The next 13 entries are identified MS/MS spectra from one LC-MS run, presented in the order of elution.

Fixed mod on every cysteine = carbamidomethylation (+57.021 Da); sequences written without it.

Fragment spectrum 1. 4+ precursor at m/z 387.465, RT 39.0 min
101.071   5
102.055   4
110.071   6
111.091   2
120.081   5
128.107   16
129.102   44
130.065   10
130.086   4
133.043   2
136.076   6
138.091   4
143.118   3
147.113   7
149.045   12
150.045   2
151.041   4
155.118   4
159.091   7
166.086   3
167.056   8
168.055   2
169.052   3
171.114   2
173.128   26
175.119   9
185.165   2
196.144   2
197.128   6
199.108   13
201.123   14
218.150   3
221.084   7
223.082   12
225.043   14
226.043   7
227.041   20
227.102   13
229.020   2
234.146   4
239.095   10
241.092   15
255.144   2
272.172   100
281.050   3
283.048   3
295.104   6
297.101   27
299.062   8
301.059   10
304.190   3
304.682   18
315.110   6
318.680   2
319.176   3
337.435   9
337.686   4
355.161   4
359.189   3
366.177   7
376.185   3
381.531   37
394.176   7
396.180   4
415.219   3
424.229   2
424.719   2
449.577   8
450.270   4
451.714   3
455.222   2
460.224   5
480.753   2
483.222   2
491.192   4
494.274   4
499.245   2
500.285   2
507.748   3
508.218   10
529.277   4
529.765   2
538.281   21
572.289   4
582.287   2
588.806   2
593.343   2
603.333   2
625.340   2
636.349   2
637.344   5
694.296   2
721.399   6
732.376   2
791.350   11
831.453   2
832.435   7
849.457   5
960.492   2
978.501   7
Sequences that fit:
#1 VTPEQGAVKHIDPR: 90%
Observed mass: 1545.831 Da
Labelled peaks: Imm-Q (101.071); Imm-E (102.055); Imm-H (110.071); a(2) (173.128); y(1) (175.119); b(2) (201.123); y(2)-NH3 (255.144); y(2) (272.172); y(5) 2+ (319.176); y(12) 4+ (337.435); y(12) 4+ M+1 (337.686); int(PEQ) (355.161); int(HID) (366.177); y(12) 3+ (449.577); int(PEQGA) (483.222); int(KHID) (494.274); y(4) (500.285); int(PEQGAV) (582.287); y(11) 2+ (625.340); y(5) (637.344)
Likely co-fragmented peptide: QLKPWNCSK (3+, m/z 387.53): y(1) (147.113); y(2) (234.146); y(3) (394.176); y(4) (508.218); y(5) (694.296); y(6) (791.350)

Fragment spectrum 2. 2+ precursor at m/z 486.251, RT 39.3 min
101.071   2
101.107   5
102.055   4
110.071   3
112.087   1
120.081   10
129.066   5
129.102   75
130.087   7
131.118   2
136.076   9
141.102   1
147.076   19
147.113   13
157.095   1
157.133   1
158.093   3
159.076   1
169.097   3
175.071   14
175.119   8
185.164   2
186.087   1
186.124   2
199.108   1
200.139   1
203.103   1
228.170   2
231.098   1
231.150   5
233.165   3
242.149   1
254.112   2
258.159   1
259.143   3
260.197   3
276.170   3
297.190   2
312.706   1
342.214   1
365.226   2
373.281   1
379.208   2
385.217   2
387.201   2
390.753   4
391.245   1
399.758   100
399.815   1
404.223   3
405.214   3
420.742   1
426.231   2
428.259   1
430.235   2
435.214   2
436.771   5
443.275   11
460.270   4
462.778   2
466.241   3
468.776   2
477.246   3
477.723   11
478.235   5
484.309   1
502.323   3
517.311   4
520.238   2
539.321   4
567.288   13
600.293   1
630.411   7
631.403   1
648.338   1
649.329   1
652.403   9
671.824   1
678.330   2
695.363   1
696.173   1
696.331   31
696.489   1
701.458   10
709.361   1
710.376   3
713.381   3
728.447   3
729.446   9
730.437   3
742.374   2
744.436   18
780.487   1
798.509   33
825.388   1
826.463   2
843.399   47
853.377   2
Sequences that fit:
#1 KFETSGFR: 99%
Observed mass: 970.487 Da
Labelled peaks: a(1) (101.107); Imm-E (102.055); Imm-R-NH3 (112.087); Imm-F (120.081); y(1)-NH3 (158.093); y(1) (175.119); b(2)-H2O (258.159); b(2)-NH3 (259.143); b(2) (276.170); y(3) (379.208); b(3)-H2O (387.201); b(3) (405.214); y(4) (466.241); p-H2O 2+ (477.246); y(5) (567.288); y(6) (696.331); y(7)-H2O (825.388); y(7) (843.399)
Likely co-fragmented peptide: SSPAKELLK (2+, m/z 486.79): y(1) (147.113); b(2) (175.071); y(2) (260.197); y(3) (373.281); y(4) (502.323); y(6) (701.458); b(7) (713.381); y(7) (798.509); b(8) (826.463)

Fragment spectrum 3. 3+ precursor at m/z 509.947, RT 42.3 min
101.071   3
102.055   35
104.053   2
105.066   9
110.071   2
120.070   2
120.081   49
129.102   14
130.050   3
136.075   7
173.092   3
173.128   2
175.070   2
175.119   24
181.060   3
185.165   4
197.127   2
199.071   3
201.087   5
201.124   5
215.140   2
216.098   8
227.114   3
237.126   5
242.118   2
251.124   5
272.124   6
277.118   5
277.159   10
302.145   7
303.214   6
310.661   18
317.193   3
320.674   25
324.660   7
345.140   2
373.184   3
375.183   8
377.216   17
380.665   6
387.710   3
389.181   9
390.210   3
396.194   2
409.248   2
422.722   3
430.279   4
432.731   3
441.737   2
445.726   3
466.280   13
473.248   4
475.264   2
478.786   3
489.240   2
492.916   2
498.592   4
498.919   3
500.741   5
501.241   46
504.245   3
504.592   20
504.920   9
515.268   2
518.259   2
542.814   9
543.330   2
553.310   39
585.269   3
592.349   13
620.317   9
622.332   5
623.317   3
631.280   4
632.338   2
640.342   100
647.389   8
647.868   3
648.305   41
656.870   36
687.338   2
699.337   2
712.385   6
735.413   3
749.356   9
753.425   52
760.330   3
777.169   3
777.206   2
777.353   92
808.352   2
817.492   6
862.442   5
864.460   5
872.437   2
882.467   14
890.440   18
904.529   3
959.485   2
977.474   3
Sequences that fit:
#1 SQEVQRQEILAAR: 90%
Observed mass: 1526.819 Da
Labelled peaks: Imm-Q (101.071); Imm-E (102.055); y(1) (175.119); b(2)-NH3 (199.071); b(2) (216.098); y(3) (317.193); b(3) (345.140); y(4) (430.279); y(8) 2+ (478.786); y(9) 2+ (542.814); y(10) 2+ (592.349); y(11)-H2O 2+ (647.868); y(11) 2+ (656.870); y(12)-NH3 2+ (712.385)
Likely co-fragmented peptide: SREQFELSSYKR (3+, m/z 510.59): y(2) (303.214); b(3) (373.184); y(3) (466.280); b(4) (501.241); y(4) (553.310); y(5) (640.342); y(6) (753.425); b(6) (777.353); y(7) (882.467); b(7) (890.440); b(8) (977.474)

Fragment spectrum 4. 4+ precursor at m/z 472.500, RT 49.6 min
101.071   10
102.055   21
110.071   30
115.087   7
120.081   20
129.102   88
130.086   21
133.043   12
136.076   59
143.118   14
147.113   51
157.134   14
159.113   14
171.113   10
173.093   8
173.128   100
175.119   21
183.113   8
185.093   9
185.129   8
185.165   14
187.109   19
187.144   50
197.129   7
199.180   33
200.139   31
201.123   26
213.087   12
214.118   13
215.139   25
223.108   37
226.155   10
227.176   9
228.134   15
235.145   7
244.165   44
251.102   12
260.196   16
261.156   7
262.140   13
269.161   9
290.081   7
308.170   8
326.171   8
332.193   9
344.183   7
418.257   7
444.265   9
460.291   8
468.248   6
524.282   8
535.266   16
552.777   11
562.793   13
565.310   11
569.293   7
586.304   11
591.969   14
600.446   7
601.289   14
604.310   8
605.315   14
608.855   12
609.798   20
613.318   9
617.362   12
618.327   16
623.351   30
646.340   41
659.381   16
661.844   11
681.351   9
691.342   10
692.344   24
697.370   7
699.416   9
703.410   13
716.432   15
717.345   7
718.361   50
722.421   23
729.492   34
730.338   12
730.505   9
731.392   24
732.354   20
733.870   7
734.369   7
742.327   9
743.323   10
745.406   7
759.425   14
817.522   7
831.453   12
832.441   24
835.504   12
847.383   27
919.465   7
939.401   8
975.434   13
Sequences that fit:
#1 LGIHGSPTCELVYKNAK: 99%
Observed mass: 1885.971 Da
Labelled peaks: Imm-E (102.055); Imm-H (110.071); y(1)-H2O (129.102); y(1)-NH3 (130.086); Imm-C(cam) (133.043); Imm-Y (136.076); a(2) (143.118); y(1) (147.113); b(2) (171.113); y(2)-H2O (200.139); y(2)-NH3 (201.123); int(GIH) (308.170); y(3) (332.193); y(7) 2+ (418.257); y(4) (460.291); p-NH3 4+ (468.248); y(14) 3+ (535.266); y(9) 2+ (562.793); b(6) (565.310); y(16) 3+ (591.969); y(10)-H2O 2+ (604.310); y(10) 2+ (613.318); y(5) (623.351); y(11) 2+ (661.844); y(6) (722.421); y(13) 2+ (733.870); y(13) 2+ M+1 (734.369); b(8)-H2O (745.406); y(7) (835.504)

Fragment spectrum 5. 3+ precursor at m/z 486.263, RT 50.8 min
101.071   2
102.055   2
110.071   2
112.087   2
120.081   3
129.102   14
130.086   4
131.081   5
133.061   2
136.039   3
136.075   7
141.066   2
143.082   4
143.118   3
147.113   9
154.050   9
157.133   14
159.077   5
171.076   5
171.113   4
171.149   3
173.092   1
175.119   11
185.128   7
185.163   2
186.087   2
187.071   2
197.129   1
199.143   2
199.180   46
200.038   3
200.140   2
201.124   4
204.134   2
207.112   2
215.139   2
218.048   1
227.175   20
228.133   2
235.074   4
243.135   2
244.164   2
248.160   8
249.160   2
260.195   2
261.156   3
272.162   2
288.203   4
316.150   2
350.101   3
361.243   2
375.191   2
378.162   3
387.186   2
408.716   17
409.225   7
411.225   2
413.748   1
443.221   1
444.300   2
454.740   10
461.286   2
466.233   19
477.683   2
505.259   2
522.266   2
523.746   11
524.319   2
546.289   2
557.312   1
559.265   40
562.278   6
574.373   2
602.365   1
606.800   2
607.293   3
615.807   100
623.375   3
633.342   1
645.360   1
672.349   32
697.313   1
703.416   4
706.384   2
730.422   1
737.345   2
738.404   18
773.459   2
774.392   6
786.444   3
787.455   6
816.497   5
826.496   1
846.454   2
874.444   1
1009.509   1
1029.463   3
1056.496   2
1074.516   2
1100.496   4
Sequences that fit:
#1 ILIADDNEEIRR: 99%
Observed mass: 1455.767 Da
Labelled peaks: Imm-E (102.055); Imm-R-NH3 (112.087); int(IA-CO) (157.133); int(AD-CO) (159.077); y(1) (175.119); int(IA) (185.128); int(AD) (187.071); a(2) (199.180); int(EI-CO) (215.139); b(2) (227.175); int(EI) (243.135); y(6) 2+ (408.716); y(3) (444.300); y(7) 2+ (466.233); y(8) 2+ (523.746); y(9) 2+ (559.265); y(10)-H2O 2+ (606.800); y(10)-NH3 2+ (607.293); y(10) 2+ (615.807); y(11) 2+ (672.349); y(8)-NH3 (1029.463); y(9)-NH3 (1100.496)

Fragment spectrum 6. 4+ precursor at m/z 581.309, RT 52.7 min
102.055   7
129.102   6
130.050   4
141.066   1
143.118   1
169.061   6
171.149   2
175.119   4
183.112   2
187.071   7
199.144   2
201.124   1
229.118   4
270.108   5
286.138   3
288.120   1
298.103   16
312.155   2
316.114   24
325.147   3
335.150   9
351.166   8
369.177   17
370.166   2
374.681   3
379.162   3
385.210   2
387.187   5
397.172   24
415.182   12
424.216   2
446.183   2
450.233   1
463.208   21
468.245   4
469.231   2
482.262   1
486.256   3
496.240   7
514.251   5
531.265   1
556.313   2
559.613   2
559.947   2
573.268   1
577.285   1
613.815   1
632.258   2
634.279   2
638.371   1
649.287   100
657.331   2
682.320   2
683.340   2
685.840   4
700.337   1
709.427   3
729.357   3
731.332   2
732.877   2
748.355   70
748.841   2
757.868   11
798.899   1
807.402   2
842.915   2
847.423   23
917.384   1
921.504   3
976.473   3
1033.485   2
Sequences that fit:
#1 VKPDVVAVGSGSDVIRPDGNQGR: 90%
Observed mass: 2321.207 Da
Labelled peaks: y(1) (175.119); y(5) (531.265); y(11) 2+ (613.815); y(12) 2+ (657.331); y(13) 2+ (685.840); b(7) (709.427); y(14) 2+ (729.357); y(15) 2+ (757.868); y(16) 2+ (807.402); y(17) 2+ (842.915)
Likely co-fragmented peptide: EGEVVWQCR (2+, m/z 581.77): b(2) (187.071); b(3) (316.114); y(2) (335.150); b(4) (415.182); y(3) (463.208); b(5) (514.251); y(4) (649.287); y(5) (748.355); y(6) (847.423); y(7) (976.473); y(8) (1033.485)

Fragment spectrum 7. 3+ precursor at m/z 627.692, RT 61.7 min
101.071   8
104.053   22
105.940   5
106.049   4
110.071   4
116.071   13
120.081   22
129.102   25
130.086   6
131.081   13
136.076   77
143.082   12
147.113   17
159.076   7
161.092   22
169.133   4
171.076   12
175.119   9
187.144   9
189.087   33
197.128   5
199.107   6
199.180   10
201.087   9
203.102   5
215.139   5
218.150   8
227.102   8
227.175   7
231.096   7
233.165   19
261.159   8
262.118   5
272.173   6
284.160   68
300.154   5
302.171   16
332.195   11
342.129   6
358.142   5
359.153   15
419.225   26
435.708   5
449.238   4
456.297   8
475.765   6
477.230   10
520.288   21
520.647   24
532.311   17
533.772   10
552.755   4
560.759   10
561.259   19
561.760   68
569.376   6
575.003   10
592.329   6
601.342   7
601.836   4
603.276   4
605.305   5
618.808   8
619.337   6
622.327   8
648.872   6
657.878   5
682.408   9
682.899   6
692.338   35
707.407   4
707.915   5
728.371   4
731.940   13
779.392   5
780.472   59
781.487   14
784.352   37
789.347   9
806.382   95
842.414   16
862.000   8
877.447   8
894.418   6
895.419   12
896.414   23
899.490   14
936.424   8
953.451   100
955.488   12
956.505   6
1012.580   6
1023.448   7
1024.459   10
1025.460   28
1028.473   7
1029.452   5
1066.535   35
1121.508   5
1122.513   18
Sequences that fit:
#1 SAYPVELGTRHPLTIVK: 90%
Observed mass: 1880.054 Da
Labelled peaks: Imm-H (110.071); y(1)-H2O (129.102); y(1)-NH3 (130.086); a(2) (131.081); Imm-Y (136.076); y(1) (147.113); b(2) (159.076); y(14) 3+ (520.647); y(15) 3+ (575.003); y(12) 2+ (682.408); y(13) 2+ (731.940); y(14) 2+ (780.472); y(15) 2+ (862.000)
Likely co-fragmented peptide: STLFNCLSNAK (2+, m/z 627.81): b(2) (189.087); y(2) (218.150); b(3) (302.171); y(3) (332.195); y(4) (419.225); b(4) (449.238); y(5) (532.311); y(6) (692.338); y(7) (806.382); y(8) (953.451); y(9) (1066.535)

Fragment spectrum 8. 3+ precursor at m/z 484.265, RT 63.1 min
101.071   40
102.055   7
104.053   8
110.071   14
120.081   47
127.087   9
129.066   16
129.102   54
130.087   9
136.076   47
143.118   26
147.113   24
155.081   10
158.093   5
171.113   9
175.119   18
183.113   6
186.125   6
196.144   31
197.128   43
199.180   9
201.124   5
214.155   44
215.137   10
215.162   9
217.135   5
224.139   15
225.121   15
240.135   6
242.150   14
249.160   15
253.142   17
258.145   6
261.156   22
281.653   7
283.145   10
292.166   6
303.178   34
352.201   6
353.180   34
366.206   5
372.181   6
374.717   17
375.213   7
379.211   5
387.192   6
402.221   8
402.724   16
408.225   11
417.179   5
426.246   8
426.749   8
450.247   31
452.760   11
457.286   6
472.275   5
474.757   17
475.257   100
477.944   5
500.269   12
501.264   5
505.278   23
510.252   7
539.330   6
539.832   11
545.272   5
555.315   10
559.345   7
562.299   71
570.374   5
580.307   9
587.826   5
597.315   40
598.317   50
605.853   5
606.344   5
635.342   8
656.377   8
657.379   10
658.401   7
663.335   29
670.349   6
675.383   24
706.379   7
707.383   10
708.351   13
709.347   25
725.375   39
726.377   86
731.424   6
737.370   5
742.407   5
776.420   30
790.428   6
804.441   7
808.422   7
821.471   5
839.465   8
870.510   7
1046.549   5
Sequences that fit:
#1 LYKEEILGPFNK: 90%
Observed mass: 1449.773 Da
Labelled peaks: Imm-E (102.055); Imm-F (120.081); y(1)-H2O (129.102); y(1)-NH3 (130.087); Imm-Y (136.076); y(1) (147.113); a(2) (249.160); y(4) 2+ (253.142); y(2) (261.156); y(5) 2+ (281.653); y(3) (408.225); int(KEEI) (500.269); y(4) (505.278); y(5)-NH3 (545.272); y(5) (562.299); y(10) 2+ (587.826); a(5) (635.342); b(5) (663.335); y(6) (675.383); b(6) (776.420); y(9) (1046.549)
Likely co-fragmented peptide: QIQFFGAR (2+, m/z 483.76): y(1) (175.119); b(2) (242.150); y(3) (303.178); y(4) (450.247); y(5) (597.315); y(6) (725.375)

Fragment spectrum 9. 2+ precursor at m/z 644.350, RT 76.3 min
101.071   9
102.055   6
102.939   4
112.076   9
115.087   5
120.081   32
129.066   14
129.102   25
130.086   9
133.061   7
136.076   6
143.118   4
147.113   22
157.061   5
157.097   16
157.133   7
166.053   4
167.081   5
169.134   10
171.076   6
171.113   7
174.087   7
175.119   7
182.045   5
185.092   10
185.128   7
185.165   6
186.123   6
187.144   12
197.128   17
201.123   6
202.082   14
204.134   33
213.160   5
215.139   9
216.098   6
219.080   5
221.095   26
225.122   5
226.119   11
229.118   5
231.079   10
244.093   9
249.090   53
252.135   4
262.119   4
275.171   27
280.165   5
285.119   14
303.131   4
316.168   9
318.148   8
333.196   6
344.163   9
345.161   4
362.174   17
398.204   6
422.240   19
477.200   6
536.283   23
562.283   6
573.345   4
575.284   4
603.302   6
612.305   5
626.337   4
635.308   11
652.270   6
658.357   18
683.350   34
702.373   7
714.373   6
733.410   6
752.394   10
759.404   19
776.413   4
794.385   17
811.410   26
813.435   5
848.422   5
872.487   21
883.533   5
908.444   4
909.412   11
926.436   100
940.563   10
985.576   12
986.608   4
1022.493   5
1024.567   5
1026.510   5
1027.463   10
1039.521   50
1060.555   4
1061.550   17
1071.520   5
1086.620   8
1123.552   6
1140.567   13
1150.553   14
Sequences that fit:
#1 NSTLLTPEVWK: 90%
Observed mass: 1286.685 Da
Labelled peaks: Imm-E (102.055); y(1)-H2O (129.102); y(1)-NH3 (130.086); y(1) (147.113); a(2) (174.087); b(2) (202.082); b(3)-H2O (285.119); b(3) (303.131); y(2)-NH3 (316.168); y(2) (333.196); b(4)-H2O (398.204); y(5) (658.357); y(6) (759.404); y(7) (872.487); y(8) (985.576); y(9) (1086.620)
Likely co-fragmented peptide: M(+15.99)TIDQFNFAGK (2+, m/z 644.31): y(2) (204.134); b(2) (249.090); y(3) (275.171); b(3) (362.174); y(4) (422.240); b(4) (477.200); y(5) (536.283); y(6) (683.350); y(7) (811.410); y(8) (926.436); y(9) (1039.521); y(10) (1140.567)

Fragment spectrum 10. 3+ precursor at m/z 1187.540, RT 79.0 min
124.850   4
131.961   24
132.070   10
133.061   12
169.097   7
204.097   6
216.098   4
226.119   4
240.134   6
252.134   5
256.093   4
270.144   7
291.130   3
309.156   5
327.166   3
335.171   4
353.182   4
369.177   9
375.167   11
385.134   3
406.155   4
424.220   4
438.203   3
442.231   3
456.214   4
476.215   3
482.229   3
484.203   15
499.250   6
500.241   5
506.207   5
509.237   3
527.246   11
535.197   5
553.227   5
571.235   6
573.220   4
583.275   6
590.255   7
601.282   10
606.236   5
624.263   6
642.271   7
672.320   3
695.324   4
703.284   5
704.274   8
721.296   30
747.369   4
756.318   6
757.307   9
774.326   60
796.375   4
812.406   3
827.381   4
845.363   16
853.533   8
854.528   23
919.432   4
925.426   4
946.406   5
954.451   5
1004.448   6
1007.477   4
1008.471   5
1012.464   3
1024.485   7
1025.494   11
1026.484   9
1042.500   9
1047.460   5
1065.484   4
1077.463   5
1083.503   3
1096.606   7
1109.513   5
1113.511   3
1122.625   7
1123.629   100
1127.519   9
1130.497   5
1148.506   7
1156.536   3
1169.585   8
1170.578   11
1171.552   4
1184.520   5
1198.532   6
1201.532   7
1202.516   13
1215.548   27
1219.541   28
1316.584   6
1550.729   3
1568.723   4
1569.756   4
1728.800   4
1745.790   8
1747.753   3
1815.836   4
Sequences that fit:
#1 TNPYNMPTGTAAPQTEAPATTETPATTAPAAEDSAN: 99%
Observed mass: 3559.598 Da
Labelled peaks: y(1) (133.061); y(2) (204.097); b(2) (216.098); int(AAP) (240.134); int(PAT-H2O) (252.134); int(PAT) (270.144); y(3) (291.130); int(PQT-H2O) (309.156); int(PQT) (327.166); int(EAPA) (369.177); int(NPY) (375.167); y(4) (406.155); int(PATTA) (442.231); b(4) (476.215); int(PAAED) (484.203); int(PTGTAA) (499.250); int(PYNM) (506.207); int(PQTEA) (527.246); y(5) (535.197); int(PAAEDS) (571.235); b(5) (590.255); int(PATTET) (601.282); y(6) (606.236); b(6)-H2O (703.284); b(6)-NH3 (704.274); b(6) (721.296); y(8)-H2O (756.318); y(8)-NH3 (757.307); y(8) (774.326); y(9) (845.363); y(10) (946.406); y(11) (1047.460); b(10) (1077.463); b(11)-H2O (1130.497); b(11) (1148.506); y(13)-NH3 (1198.532); b(12)-H2O (1201.532); b(12)-NH3 (1202.516); y(13) (1215.548); b(12) (1219.541); b(13) (1316.584); b(17) (1745.790); y(19) (1815.836)

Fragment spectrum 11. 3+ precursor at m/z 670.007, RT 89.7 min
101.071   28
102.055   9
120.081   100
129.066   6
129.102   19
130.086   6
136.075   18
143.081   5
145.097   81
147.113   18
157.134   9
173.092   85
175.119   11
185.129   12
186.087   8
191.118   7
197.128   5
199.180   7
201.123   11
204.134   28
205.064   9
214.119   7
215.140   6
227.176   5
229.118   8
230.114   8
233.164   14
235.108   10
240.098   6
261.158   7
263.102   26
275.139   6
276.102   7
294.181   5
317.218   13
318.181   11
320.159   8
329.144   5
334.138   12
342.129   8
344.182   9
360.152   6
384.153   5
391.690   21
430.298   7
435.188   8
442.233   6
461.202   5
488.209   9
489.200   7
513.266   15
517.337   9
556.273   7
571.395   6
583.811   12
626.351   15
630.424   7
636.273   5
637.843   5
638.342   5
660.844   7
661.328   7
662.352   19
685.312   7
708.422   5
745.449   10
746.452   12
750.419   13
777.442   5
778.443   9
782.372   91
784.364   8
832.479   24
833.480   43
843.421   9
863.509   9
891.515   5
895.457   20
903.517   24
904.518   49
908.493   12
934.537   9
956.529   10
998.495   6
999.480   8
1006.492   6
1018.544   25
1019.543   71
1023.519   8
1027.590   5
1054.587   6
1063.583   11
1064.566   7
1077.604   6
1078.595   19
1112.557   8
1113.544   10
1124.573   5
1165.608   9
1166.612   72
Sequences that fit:
#1 LAEQALSSGQQLPEDFFK: 99%
Observed mass: 2006.999 Da
Labelled peaks: Imm-Q (101.071); Imm-E (102.055); Imm-F (120.081); y(1)-H2O (129.102); y(1)-NH3 (130.086); y(1) (147.113); a(2) (157.134); b(2) (185.129); y(2) (294.181); int(AEQ) (329.144); int(PED) (342.129); int(SSGQ) (360.152); y(6) 2+ (391.690); b(4) (442.233); int(PEDF) (489.200); b(5) (513.266); y(4) (556.273); b(6) (626.351); y(6) (782.372); y(7) (895.457); y(8)-NH3 (1006.492); y(8) (1023.519); b(11) (1113.544)

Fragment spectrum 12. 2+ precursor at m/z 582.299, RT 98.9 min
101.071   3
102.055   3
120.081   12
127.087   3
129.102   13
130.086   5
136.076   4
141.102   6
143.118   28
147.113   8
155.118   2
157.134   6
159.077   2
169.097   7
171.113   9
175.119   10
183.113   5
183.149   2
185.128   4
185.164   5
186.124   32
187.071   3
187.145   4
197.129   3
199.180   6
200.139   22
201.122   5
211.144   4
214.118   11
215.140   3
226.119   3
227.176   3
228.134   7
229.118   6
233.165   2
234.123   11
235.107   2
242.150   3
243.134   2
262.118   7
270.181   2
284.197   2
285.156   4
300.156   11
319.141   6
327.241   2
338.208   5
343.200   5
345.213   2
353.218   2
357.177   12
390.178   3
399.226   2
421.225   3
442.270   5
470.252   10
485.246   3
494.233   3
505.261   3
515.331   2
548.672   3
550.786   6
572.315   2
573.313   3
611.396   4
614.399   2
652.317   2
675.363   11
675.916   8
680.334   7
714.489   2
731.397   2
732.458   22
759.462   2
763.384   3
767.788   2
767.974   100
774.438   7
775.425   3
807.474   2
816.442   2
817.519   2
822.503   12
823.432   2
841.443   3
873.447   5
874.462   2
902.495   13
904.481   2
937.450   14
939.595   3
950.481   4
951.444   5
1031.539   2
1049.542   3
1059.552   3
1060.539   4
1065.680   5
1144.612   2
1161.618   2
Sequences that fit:
#1 NFGAVGIGLCR: 90%
Observed mass: 1162.583 Da
Labelled peaks: Imm-F (120.081); y(1) (175.119); a(2) (234.123); b(2) (262.118); b(3) (319.141); b(4) (390.178); y(4) (505.261); y(6) (675.363); y(7) (774.438); y(9) (902.495); y(10) (1049.542)

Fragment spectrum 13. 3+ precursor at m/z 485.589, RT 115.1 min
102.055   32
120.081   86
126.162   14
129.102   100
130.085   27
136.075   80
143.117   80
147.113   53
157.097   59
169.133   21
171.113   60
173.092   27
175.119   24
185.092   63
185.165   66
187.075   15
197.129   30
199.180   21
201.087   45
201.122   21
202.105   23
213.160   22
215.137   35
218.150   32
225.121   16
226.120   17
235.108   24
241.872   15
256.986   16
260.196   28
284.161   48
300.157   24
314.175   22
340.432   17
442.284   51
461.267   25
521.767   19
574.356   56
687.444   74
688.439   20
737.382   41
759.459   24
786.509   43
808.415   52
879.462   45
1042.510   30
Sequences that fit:
#1 VAELYAAFEKDAK: 99%
Observed mass: 1453.745 Da
Labelled peaks: Imm-E (102.055); Imm-F (120.081); y(1)-H2O (129.102); y(1)-NH3 (130.085); Imm-Y (136.075); a(2) (143.117); y(1) (147.113); b(2) (171.113); y(2)-NH3 (201.122); y(2) (218.150); b(3) (300.157); y(4) (461.267); y(9) 2+ (521.767); y(6) (737.382); y(7) (808.415); y(8) (879.462); y(9) (1042.510)
Likely co-fragmented peptide: SPVILQVSK (2+, m/z 485.80): b(2) (185.092); b(3) (284.161); y(5) (574.356); y(6) (687.444); y(7) (786.509)

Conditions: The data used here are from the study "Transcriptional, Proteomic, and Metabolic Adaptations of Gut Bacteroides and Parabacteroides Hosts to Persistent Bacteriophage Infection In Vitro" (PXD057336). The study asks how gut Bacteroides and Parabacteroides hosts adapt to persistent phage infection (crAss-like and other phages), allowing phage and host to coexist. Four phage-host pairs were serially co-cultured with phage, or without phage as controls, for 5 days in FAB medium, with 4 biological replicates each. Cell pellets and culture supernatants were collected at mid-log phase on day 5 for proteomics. Digest: trypsin. Instrument used: Orbitrap Exploris 480. Fragmentation used: HCD.